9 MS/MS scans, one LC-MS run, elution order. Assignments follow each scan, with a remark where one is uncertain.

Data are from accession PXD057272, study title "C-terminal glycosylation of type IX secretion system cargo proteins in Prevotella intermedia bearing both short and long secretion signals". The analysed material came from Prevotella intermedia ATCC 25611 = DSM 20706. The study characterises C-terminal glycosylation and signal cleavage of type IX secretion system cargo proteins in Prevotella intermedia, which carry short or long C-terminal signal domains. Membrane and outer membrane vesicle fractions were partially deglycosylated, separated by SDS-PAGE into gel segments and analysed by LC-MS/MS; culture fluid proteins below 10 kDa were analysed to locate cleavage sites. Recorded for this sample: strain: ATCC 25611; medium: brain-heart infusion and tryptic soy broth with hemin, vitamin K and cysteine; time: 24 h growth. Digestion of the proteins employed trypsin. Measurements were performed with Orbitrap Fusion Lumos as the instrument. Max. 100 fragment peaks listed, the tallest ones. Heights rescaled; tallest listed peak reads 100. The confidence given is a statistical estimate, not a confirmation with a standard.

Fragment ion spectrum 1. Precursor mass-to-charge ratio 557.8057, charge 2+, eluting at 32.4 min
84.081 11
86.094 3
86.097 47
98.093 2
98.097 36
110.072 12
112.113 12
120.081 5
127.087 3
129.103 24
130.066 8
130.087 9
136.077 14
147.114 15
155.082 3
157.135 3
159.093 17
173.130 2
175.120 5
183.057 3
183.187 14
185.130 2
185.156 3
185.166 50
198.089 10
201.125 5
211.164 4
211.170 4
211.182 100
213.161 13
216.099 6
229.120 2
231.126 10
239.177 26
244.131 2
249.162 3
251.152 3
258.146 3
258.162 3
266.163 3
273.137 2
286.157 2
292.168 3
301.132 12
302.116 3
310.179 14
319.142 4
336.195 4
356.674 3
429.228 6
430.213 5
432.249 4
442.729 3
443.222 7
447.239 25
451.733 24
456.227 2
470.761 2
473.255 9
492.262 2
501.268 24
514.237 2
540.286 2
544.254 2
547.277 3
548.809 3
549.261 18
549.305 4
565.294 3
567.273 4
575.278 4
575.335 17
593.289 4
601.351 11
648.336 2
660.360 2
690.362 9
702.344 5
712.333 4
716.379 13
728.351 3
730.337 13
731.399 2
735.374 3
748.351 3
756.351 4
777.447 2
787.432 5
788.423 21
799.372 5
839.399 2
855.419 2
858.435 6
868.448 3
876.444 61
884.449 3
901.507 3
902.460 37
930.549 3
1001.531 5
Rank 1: no reliable match

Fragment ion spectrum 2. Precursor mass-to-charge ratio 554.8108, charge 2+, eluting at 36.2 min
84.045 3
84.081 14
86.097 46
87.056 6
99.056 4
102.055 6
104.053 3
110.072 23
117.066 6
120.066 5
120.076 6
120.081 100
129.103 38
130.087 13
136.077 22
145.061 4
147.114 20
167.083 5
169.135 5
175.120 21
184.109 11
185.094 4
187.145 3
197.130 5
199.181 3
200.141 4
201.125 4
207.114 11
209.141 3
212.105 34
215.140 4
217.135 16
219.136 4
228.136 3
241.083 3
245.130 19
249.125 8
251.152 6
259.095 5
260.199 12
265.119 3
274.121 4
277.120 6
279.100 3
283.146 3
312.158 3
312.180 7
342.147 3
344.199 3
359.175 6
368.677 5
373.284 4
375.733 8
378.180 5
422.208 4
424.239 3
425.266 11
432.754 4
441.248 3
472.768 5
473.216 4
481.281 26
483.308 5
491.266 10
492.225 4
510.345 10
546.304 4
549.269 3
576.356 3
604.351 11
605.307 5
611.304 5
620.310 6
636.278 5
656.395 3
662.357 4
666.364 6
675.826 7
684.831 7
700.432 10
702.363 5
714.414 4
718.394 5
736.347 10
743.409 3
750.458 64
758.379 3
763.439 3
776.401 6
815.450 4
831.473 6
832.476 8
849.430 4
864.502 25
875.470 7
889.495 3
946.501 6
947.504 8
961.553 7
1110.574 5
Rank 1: FPNPE[Methyl]HLLK
Chance of being right: 0.90
Calculated mass: 1107.6077 Da | Order taken from the database: P4-E5
Matched peaks: 120.081 = F immonium, 750.458 = y(6), 86.097 = L/I immonium, 129.103 = y(1)-18, 212.105 = internal PN, 481.281 = y(8)^2, 864.502 = y(7), 110.072 = H immonium, 147.114 = y(1), 245.130 = b(2), 217.135 = a(2), 84.081 = K-17 immonium, 130.087 = y(1)-17, 260.199 = y(2), 604.351 = internal PE[Methyl]HLL, 184.109 = internal PN-28, 510.345 = y(4), 491.266 = internal PE[Methyl]HL, 736.347 = b(6), 375.733 = y(6)^2, 961.553 = y(8), 359.175 = b(3), 87.056 = N immonium, 251.152 = internal HL, 472.768 = y(8)-17^2, 378.180 = internal PE[Methyl]H, 702.363 = internal PNPE[Methyl]HL, 368.677 = b(6)^2, 849.430 = b(7), 432.754 = y(7)^2, 492.225 = internal NPE[Methyl]H, 546.304 = precursor-17^2, 373.284 = y(3), 424.239 = y(7)-17^2, 342.147 = b(3)-17

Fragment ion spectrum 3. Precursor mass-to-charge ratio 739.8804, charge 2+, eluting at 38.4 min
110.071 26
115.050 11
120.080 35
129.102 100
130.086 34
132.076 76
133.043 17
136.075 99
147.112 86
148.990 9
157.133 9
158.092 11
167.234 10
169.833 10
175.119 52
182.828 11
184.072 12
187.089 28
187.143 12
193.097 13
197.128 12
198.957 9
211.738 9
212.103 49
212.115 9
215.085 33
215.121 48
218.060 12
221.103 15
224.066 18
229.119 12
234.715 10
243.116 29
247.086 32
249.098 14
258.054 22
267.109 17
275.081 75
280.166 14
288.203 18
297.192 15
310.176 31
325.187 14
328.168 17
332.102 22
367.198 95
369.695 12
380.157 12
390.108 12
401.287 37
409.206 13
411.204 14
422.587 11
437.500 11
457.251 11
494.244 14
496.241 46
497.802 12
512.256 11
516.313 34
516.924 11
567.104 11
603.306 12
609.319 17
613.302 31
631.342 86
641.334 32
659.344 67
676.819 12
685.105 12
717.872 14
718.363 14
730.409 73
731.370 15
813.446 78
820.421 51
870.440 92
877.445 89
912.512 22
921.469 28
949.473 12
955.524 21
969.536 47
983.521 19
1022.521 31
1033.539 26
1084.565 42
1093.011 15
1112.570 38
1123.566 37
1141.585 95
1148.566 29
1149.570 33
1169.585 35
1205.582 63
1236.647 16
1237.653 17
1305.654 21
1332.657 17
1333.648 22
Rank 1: no reliable match

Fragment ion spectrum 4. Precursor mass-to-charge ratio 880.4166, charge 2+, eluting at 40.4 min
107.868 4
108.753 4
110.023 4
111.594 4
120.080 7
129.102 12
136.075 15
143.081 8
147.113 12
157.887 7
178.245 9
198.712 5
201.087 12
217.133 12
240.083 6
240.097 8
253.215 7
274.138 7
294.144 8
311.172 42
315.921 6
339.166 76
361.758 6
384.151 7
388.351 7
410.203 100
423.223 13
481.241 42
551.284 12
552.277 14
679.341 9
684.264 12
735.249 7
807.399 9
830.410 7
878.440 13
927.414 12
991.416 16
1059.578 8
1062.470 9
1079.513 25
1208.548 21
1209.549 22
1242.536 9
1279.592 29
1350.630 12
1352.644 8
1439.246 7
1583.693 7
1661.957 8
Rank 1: [Glu->pyro-Glu]-ENIAAAESNAQQQFEK
Chance of being right: 0.75
Matched peaks: 410.203 = b(4), 339.166 = b(3), 481.241 = b(5), 311.172 = a(3), 1279.592 = y(11), 1079.513 = y(9), 1209.549 = b(12), 1208.548 = y(10), 552.277 = b(6), 423.223 = y(3), 878.440 = y(7), 551.284 = y(4), 1350.630 = y(12), 201.087 = internal AE, 129.102 = y(1)-18, 147.113 = y(1), 807.399 = y(6), 679.341 = y(5), 143.081 = internal AA, 120.080 = F immonium

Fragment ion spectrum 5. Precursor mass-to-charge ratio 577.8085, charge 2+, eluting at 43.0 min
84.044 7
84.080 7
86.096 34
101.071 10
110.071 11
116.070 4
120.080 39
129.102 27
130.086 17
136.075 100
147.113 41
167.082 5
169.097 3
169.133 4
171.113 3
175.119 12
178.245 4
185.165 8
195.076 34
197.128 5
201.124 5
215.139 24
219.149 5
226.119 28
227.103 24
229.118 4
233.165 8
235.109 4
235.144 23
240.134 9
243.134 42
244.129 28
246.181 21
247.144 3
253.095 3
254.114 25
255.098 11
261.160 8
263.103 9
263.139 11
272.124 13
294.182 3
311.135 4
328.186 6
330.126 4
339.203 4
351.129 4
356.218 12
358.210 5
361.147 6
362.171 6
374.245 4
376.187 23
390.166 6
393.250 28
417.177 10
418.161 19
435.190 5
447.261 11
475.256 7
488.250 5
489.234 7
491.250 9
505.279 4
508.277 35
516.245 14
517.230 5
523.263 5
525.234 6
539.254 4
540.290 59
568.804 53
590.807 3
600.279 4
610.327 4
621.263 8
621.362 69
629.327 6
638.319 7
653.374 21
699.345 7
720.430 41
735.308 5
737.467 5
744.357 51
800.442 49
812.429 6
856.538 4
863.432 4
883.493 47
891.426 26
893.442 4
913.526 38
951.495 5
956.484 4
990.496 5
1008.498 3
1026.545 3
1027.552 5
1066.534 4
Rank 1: QE[Methyl]YVIDFVK
Chance of being right: 0.90
Calculated mass: 1153.6019 Da | Order taken from the database: none
Matched peaks: 136.075 = Y immonium, 621.362 = y(5), 568.804 = precursor-18^2, 744.357 = b(6)-18, 883.493 = y(7), 720.430 = y(6), 147.113 = y(1), 120.080 = F immonium, 508.277 = y(4), 86.096 = L/I immonium, 393.250 = y(3), 244.129 = a(2), 129.102 = y(1)-18, 891.426 = b(7)-18, 254.114 = b(2)-18, 235.144 = internal YV-28, 376.187 = internal IDF, 246.181 = y(2), 418.161 = b(3)-17, 130.086 = y(1)-17, 516.245 = b(4)-18, 272.124 = b(2), 255.098 = b(2)-17, 263.139 = internal YV, 101.071 = a(1), 417.177 = b(3)-18, 491.250 = y(4)-17, 263.103 = internal DF, 84.044 = Q-17 immonium, 84.080 = K-17 immonium, 475.256 = internal VIDF, 629.327 = b(5)-18, 362.171 = internal DFV, 328.186 = internal VID, 517.230 = b(4)-17, 201.124 = internal ID-28, 435.190 = b(3), 219.149 = internal FV-28, 990.496 = b(8)-18, 229.118 = internal ID, 235.109 = internal DF-28, 247.144 = internal FV, 1008.498 = b(8), 1026.545 = y(8)

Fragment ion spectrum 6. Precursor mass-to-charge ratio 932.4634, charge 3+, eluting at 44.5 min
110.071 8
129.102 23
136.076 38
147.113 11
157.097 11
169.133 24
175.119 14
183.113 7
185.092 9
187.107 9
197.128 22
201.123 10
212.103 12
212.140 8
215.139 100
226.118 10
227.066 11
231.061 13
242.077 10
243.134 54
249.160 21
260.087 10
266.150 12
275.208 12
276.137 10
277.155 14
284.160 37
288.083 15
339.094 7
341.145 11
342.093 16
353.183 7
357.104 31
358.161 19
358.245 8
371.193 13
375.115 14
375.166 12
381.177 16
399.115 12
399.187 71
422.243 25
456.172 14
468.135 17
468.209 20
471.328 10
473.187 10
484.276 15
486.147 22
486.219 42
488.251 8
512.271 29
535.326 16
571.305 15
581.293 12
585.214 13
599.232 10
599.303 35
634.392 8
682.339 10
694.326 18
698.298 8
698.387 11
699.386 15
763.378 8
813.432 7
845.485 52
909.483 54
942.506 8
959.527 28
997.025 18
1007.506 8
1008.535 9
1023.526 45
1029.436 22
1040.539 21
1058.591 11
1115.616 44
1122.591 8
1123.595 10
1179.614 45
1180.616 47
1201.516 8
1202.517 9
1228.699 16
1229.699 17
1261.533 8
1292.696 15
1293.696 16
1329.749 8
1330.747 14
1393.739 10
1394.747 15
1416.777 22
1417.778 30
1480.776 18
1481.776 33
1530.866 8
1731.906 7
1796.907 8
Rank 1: no reliable match

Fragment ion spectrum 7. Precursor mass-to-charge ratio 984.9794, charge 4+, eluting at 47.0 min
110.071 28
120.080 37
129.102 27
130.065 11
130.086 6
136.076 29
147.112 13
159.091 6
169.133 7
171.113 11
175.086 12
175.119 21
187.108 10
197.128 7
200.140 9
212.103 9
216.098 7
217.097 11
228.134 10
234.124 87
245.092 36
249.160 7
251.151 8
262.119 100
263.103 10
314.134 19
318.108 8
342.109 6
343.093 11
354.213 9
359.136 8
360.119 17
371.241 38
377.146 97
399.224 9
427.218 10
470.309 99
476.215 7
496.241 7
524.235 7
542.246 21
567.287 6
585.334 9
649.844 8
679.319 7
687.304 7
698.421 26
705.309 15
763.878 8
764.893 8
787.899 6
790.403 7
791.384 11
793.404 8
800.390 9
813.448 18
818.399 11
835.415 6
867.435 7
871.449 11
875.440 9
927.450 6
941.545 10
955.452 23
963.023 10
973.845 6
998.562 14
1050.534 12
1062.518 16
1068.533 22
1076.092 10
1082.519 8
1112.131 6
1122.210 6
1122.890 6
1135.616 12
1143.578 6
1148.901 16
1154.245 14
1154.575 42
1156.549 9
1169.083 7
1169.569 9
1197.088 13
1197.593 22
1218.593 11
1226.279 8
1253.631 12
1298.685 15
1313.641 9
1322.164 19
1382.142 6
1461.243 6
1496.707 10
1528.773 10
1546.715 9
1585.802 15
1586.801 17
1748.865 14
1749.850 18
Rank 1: unidentified

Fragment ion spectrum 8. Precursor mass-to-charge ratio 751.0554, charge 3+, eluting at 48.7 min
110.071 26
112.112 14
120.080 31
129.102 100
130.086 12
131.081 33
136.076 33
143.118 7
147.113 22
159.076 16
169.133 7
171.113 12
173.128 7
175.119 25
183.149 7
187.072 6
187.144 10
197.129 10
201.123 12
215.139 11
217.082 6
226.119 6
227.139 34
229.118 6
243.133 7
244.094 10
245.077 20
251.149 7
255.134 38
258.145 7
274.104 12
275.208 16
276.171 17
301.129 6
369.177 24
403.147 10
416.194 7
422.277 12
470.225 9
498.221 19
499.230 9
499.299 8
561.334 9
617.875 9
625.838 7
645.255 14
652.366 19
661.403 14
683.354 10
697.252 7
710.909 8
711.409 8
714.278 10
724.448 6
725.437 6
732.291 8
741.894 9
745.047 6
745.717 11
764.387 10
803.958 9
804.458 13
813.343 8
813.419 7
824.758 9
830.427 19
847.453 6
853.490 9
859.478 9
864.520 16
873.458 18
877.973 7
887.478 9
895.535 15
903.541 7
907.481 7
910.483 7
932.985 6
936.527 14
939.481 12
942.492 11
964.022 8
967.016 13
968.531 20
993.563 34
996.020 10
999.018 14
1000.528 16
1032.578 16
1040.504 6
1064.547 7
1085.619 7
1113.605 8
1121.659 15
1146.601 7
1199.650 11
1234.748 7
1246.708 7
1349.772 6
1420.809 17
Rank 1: [Delta:H(2)C(2)]-LDNEM[Oxidation]SVADLKELVTEFKK
Chance of being right: 0.90
Calculated mass: 2250.1454 Da | Order taken from the database: L1-D2, L13-V14, T15-E16
Matched peaks: 129.102 = y(1)-18, 255.134 = b(2), 993.563 = y(8), 227.139 = a(2), 120.080 = F immonium, 369.177 = b(3), 147.113 = y(1), 652.366 = y(5), 498.221 = b(4), 1420.809 = y(12), 275.208 = y(2), 864.520 = y(7), 1121.659 = y(9), 999.018 = y(17)^2, 112.112 = a(1), 645.255 = b(5), 804.458 = y(14)^2+i, 967.016 = y(17)-64^2, 130.086 = y(1)-17, 422.277 = y(3), 714.278 = b(6)-18, 803.958 = y(14)^2, 617.875 = y(10)^2, 470.225 = a(4), 561.334 = y(9)^2, 711.409 = y(12)^2+i, 710.909 = y(12)^2, 813.343 = b(7)-18, 732.291 = b(6), 258.145 = internal SVA, 1234.748 = y(10), 932.985 = y(16)-18^2, 1349.772 = y(11), 745.047 = precursor-18^3

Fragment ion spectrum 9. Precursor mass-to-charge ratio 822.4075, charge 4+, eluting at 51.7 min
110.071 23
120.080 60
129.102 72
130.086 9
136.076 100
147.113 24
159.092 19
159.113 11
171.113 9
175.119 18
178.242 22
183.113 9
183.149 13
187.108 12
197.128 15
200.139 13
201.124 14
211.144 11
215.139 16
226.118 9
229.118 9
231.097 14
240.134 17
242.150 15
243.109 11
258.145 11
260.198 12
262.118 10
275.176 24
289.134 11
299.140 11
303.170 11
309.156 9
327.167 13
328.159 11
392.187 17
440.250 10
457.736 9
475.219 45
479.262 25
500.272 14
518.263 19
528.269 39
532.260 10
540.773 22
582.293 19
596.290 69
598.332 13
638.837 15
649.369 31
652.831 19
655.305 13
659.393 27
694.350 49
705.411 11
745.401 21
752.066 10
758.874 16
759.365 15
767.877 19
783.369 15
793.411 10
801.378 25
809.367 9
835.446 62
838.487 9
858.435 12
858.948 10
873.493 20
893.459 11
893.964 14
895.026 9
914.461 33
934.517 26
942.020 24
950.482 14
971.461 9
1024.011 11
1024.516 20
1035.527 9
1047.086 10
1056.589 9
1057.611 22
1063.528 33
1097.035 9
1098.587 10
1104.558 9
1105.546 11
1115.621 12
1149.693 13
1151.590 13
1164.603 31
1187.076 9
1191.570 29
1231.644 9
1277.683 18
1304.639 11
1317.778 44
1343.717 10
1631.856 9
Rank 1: [Delta:H(2)C(2)]-IYGDPTQIYYFNAAGNEIDEIKFHSNLK
Chance of being right: 0.80
Matched peaks: 136.076 = Y immonium, 129.102 = y(1)-18, 120.080 = F immonium, 475.219 = b(4), 914.461 = b(8), 801.378 = b(7), 147.113 = y(1), 275.176 = a(2), 110.071 = H immonium, 745.401 = y(6), 873.493 = y(7), 1024.516 = y(18)^2+i, 783.369 = b(7)-18, 950.482 = y(17)^2, 893.964 = y(16)^2+i, 598.332 = y(5), 327.167 = internal PTQ, 655.305 = b(6)-18, 1115.621 = y(9), 260.198 = y(2), 243.109 = internal AGN, 303.170 = b(2), 893.459 = y(16)^2, 1024.011 = y(18)^2, 1105.546 = y(19)^2, 440.250 = internal PTQI, 1098.587 = y(9)-17, 130.086 = y(1)-17, 1187.076 = y(20)^2, 1097.035 = y(19)-17^2, 309.156 = internal PTQ-18